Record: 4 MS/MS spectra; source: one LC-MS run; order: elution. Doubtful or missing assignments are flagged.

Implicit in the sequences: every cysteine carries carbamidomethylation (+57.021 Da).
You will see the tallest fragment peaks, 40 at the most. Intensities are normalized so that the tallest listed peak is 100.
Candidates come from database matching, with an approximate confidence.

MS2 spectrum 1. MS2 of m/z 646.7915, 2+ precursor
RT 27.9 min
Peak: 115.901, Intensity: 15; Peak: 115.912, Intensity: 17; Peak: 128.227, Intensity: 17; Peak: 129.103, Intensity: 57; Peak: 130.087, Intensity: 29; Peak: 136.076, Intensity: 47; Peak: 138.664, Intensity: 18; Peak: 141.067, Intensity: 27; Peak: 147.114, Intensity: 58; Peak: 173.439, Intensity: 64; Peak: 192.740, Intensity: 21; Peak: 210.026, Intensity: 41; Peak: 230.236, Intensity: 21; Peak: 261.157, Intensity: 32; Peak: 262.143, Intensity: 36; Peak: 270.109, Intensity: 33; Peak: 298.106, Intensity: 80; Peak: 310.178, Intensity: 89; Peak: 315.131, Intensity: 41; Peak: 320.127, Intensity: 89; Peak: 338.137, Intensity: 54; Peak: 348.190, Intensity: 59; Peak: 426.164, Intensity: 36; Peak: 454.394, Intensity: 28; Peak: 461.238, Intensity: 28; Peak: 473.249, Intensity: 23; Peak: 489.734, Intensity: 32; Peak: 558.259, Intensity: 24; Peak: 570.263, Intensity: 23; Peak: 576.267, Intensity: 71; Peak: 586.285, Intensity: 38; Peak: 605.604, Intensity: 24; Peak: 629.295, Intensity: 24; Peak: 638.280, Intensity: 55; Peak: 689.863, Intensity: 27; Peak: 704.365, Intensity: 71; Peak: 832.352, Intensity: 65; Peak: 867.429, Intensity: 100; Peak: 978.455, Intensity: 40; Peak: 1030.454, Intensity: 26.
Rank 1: NAEQ(-nh3)YKDQADK [fair]
Fragment annotation: y1-H2O at 129.103, y1-NH3 at 130.087, immonium Y at 136.076, y1 at 147.114, y2 at 262.143, b3-NH3 at 298.106, b3 at 315.131, b4 at 426.164, y4 at 461.238, y8(2+) at 489.734, y5-H2O at 558.259, y5 at 576.267, precursor-NH3(2+) at 638.280, y6 at 704.365, b7 at 832.352, y7 at 867.429, y8 at 978.455

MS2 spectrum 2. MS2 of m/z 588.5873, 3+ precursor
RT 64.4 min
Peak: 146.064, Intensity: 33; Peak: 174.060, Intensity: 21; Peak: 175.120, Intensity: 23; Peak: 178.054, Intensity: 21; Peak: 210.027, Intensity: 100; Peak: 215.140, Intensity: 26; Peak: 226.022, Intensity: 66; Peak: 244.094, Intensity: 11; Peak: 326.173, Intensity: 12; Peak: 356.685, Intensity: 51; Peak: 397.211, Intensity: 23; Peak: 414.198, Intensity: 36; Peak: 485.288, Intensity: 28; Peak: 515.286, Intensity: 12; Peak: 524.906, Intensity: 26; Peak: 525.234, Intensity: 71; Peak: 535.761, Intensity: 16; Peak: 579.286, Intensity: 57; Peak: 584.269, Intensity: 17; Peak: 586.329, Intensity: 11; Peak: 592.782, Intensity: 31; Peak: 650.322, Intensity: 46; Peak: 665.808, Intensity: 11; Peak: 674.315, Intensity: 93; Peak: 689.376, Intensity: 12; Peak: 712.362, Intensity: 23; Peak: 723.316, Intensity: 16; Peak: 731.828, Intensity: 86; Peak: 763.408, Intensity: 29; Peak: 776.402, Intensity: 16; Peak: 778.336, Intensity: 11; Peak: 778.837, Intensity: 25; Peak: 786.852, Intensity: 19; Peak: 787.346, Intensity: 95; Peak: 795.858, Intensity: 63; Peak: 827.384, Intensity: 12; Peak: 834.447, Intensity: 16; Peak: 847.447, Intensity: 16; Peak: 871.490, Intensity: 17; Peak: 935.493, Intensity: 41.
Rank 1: (+26)-M(ox)QDYNKDDMSYRR [good]
Calculated monoisotopic mass: 1762.7403 Da; Precursor mass error: -0.1 ppm; Explained intensity: 48%; Cleavages seen: 8 of 12; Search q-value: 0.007; Order not fixed by the main ion series: K6-D7, M9-R12
Fragment annotation: a1 at 146.064, b1 at 174.060, y1 at 175.120, int QD at 244.094, y5(2+) at 356.685, y6(2+) at 414.198, y8(2+) at 535.761, y9-NH3(2+) at 584.269, y9(2+) at 592.782, y10(2+) at 674.315, y5 at 712.362, y11-NH3(2+) at 723.316, y11(2+) at 731.828, y12-H2O(2+) at 786.852, y12-NH3(2+) at 787.346, y12(2+) at 795.858, y6 at 827.384

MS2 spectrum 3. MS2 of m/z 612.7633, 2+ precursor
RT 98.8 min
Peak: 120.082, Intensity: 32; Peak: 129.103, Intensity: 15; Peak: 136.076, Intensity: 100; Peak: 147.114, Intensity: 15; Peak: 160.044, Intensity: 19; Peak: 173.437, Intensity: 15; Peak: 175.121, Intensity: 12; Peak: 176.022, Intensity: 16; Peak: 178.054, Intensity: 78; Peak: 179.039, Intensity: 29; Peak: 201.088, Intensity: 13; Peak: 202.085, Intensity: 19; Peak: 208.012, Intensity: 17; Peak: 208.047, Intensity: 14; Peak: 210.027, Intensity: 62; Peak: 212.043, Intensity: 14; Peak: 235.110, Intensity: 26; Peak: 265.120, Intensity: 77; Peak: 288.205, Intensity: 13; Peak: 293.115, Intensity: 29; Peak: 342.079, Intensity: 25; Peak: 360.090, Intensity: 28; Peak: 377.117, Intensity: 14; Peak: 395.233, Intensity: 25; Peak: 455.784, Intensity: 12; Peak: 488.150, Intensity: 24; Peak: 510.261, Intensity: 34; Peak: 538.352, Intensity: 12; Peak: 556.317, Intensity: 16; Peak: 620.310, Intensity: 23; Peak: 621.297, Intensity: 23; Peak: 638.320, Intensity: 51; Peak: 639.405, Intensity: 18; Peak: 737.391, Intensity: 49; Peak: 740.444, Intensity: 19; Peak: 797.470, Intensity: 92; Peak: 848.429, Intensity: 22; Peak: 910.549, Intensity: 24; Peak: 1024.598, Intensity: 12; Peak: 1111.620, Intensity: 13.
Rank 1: CSEQ(-nh3)VQDFTK [fair]
Fragment annotation: immonium F at 120.082, y1-H2O at 129.103, y1 at 147.114, b3 at 377.117, y3 at 395.233, b4 at 488.150, y4 at 510.261, y5-H2O at 620.310, y5-NH3 at 621.297, y5 at 638.320, y6 at 737.391, y7 at 848.429

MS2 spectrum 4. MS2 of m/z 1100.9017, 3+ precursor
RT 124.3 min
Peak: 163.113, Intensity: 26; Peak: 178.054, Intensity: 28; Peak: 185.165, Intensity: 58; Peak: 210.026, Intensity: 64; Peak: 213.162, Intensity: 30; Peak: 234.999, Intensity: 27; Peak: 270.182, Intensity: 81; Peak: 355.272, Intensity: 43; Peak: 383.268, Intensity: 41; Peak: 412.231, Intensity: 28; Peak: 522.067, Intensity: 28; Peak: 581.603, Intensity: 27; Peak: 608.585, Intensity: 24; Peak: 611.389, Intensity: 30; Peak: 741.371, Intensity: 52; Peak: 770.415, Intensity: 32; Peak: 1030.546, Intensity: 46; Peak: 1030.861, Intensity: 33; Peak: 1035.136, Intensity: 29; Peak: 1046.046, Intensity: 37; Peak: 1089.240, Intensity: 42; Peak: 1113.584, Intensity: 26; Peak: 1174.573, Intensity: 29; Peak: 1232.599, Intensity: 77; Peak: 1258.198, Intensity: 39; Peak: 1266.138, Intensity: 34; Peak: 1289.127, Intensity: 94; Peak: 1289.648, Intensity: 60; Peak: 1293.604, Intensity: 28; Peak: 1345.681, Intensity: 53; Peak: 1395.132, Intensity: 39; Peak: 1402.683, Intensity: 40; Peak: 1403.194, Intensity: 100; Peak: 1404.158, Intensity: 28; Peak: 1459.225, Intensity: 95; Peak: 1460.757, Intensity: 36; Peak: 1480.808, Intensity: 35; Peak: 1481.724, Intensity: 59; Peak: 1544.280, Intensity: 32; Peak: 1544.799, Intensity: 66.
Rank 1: LVGILDILDEENRLPQ(deam)PSDQHFTSAVHQK [fair]; alternatively LVGILDILDEEN(deam)RLPQPSDQHFTSAVHQK [speculative]
Fragment annotation, taking the likeliest candidate: a2 at 185.165, b2 at 213.162, b3 at 270.182, a4 at 355.272, b4 at 383.268, y3 at 412.231, b6 at 611.389, y13(2+) at 741.371, y7 at 770.415, y18(2+) at 1046.046, y21(2+) at 1232.599, b22(2+) at 1266.138, y22(2+) at 1289.127, y23(2+) at 1345.681, y24(2+) at 1403.194, b13 at 1480.808, y13 at 1481.724, y27(2+) at 1544.799

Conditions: Derived from Homo sapiens. Conditions of this sample: strain: Huh7.5; material: hepatoma cells; treatment: transfected with eYFP-ATZ; extract: GFP-Trap pull-down of eYFP-ATZ. Enzyme: trypsin. Fragmentation method: HCD.